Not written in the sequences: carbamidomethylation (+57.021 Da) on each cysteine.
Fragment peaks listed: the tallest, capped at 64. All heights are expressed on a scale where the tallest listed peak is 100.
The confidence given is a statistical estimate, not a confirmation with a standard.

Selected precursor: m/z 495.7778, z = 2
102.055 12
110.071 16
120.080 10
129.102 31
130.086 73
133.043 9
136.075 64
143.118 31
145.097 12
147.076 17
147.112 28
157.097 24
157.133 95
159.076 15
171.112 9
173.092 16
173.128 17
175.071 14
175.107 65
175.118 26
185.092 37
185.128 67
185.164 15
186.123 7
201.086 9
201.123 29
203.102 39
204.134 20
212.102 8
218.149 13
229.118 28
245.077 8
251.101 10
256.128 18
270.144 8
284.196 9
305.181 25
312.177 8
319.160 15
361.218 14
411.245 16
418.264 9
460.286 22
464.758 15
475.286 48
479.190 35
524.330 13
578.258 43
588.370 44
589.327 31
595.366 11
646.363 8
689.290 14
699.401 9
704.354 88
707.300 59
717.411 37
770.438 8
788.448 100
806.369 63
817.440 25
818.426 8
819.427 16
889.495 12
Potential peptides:
- TTAEIGLGTK, probability 98%
Elemental formula: C42H75N11O16 | Theoretical neutral mass: 989.5393 Da | Matched intensity: 35% | Protein: Heat shock 70 kDa protein 4-like isoform X1 (LOC116299018, A0A6P8I4K5) | Residues the ladder does not order: G8-T9
Peak annotations:
| m/z | ion |
|---|---|
| 788.448 | y8+ |
| 130.086 | y1-NH3+ |
| 175.107 | a2+ |
| 475.286 | y5+ |
| 588.370 | y6+ |
| 203.102 | b2+ |
| 185.092 | b2-H2O+ |
| 717.411 | y7+ |
| 129.102 | y1-H2O+ |
| 147.112 | y1+ |
| 305.181 | y3+ |
| 256.128 | b3-H2O+ |
| 102.055 | immonium E |
| 889.495 | y9+ |
| 699.401 | y7-H2O+ |
| 418.264 | y4+ |
| 770.438 | y8-H2O+ |
Looks chimeric with: ALVEVCDGK, charge 2, m/z 495.75; its peaks: b2+ 185.128, y2+ 204.134, b3+ 284.196, y3+ 319.160, y4+ 479.190, y5+ 578.258, y6+ 707.300, y7+ 806.369

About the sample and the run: The sample analysed here came from Actinia fragacea. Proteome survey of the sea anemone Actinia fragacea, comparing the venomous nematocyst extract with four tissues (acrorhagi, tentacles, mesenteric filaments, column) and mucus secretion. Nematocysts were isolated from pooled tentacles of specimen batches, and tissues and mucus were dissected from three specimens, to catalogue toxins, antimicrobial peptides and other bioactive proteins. The proteins had been digested by trypsin. The mass spectrometer was Q Exactive HF.